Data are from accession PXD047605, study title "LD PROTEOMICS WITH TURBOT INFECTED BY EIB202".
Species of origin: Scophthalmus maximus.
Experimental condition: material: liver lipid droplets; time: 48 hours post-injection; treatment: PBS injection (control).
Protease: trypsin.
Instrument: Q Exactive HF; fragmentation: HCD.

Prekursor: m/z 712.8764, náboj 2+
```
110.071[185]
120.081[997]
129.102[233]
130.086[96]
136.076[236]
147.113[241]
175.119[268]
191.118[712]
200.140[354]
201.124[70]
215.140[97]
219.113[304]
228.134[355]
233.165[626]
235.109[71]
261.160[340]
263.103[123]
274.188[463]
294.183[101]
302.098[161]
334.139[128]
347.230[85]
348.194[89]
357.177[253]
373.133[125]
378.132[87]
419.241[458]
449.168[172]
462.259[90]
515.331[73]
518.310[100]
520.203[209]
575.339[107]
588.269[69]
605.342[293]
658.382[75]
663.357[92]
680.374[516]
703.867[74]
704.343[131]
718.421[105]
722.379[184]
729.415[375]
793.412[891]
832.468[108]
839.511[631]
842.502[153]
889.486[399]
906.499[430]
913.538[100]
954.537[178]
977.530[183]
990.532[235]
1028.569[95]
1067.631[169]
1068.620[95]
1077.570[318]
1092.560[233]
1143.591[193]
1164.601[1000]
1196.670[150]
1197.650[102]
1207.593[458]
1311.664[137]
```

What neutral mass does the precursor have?
1423.738 Da = 2 × (m/z − 1.00728).

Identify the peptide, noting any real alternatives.
IFSSTGNLSVPFR, probable, 90%

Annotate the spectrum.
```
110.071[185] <n/a>
120.081[997] <imm F>
129.102[233] <n/a>
130.086[96] <n/a>
136.076[236] <n/a>
147.113[241] <n/a>
175.119[268] <y1>
191.118[712] <n/a>
200.140[354] <n/a>
201.124[70] <n/a>
215.140[97] <n/a>
219.113[304] <n/a>
228.134[355] <n/a>
233.165[626] <a2>
235.109[71] <n/a>
261.160[340] <b2>
263.103[123] <n/a>
274.188[463] <n/a>
294.183[101] <n/a>
302.098[161] <n/a>
334.139[128] <n/a>
347.230[85] <n/a>
348.194[89] <b3>
357.177[253] <n/a>
373.133[125] <n/a>
378.132[87] <n/a>
419.241[458] <y3>
449.168[172] <n/a>
462.259[90] <n/a>
515.331[73] <n/a>
518.310[100] <y4>
520.203[209] <n/a>
575.339[107] <n/a>
588.269[69] <n/a>
605.342[293] <y5>
658.382[75] <n/a>
663.357[92] <n/a>
680.374[516] <n/a>
703.867[74] <n/a>
704.343[131] <n/a>
718.421[105] <y6>
722.379[184] <n/a>
729.415[375] <n/a>
793.412[891] <n/a>
832.468[108] <y7>
839.511[631] <n/a>
842.502[153] <n/a>
889.486[399] <y8>
906.499[430] <n/a>
913.538[100] <n/a>
954.537[178] <n/a>
977.530[183] <n/a>
990.532[235] <y9>
1028.569[95] <n/a>
1067.631[169] <n/a>
1068.620[95] <n/a>
1077.570[318] <y10>
1092.560[233] <n/a>
1143.591[193] <n/a>
1164.601[1000] <y11>
1196.670[150] <n/a>
1197.650[102] <n/a>
1207.593[458] <n/a>
1311.664[137] <y12>
```
Probable co-eluting peptide: AFDDAIAM(+15.99)LDTVK [z=2] - 147.11 y1; 219.11 b2; 334.14 b3; 347.23 y3; 449.17 b4; 462.26 y4; 520.20 b5; 575.34 y5; 722.38 y6; 793.41 y7; 906.50 y8; 977.53 y9; 1092.56 y10; 1207.59 y11